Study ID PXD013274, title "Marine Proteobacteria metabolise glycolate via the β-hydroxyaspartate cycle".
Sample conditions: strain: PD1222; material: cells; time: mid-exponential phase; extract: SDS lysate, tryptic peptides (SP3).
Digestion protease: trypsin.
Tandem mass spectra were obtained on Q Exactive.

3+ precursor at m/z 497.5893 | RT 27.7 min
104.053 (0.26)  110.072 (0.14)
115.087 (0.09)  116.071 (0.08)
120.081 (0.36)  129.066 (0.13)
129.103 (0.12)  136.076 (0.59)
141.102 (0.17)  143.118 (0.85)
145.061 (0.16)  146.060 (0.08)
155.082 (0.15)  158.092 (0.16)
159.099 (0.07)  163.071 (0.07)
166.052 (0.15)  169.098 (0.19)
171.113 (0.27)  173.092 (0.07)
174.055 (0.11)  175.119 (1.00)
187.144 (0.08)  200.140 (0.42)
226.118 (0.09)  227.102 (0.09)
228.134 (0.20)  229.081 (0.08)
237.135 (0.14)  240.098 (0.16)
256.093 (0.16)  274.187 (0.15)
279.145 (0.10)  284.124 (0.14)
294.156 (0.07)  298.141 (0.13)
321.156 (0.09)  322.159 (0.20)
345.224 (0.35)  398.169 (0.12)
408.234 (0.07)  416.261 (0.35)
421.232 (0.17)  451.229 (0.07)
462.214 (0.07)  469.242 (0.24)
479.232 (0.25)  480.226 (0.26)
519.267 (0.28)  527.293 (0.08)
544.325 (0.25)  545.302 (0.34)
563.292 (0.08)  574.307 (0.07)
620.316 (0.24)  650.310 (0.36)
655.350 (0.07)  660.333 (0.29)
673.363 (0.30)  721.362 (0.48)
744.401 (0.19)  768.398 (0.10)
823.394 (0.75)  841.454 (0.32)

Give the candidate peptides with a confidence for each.
VHGPQMPAEQAAVR (near certain)

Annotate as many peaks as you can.
* 175.119 = y1
* 650.310 = b6
* 416.261 = y4
* 345.224 = y3
* 841.454 = y8
* 673.363 = y6
* 519.267 = b5
* 104.053 = immonium M
* 544.325 = y5
* 744.401 = y7
* 421.232 = y8++
* 158.092 = y1-NH3
* 274.187 = y2
* 110.072 = immonium H
* 237.135 = b2
* 298.141 = internal PAE
* 527.293 = y5-NH3
* 294.156 = b3
* 655.350 = y6-H2O

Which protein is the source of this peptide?
Cytoskeleton protein RodZ-like C-terminal domain-containing protein (Pden_1821, A1B324), residues 271 to 284.